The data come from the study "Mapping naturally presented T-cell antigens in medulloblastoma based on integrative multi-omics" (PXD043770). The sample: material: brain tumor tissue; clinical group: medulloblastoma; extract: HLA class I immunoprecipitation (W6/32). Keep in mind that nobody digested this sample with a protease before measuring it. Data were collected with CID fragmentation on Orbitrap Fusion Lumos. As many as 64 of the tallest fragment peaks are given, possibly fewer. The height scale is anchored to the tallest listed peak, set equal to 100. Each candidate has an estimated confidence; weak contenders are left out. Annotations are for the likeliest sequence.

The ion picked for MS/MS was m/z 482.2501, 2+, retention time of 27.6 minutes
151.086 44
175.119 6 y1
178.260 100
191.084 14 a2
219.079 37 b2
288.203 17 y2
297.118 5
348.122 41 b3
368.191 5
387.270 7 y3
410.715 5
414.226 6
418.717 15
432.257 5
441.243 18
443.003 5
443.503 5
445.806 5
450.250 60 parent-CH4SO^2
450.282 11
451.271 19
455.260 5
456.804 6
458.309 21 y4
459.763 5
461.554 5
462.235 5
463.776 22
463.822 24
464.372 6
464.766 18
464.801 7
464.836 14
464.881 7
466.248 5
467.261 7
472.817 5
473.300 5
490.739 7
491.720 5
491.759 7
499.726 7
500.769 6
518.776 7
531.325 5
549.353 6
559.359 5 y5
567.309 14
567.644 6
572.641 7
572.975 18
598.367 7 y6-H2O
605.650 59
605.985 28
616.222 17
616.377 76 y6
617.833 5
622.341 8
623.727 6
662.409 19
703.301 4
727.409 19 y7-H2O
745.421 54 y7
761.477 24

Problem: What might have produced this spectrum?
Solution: M[+15.9949]AEGTAVLR (99%)

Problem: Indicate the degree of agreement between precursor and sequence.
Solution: m/z (calc) = 482.2500; error = +0.1 ppm.

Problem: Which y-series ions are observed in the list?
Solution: y1, y2, y3, y4, y5, y6 and y7.

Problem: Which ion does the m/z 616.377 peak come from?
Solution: mz=616.377; ion=y6; description=the last 6 residues (GTAVLR), charge 1+

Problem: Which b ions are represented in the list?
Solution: b2 and b3.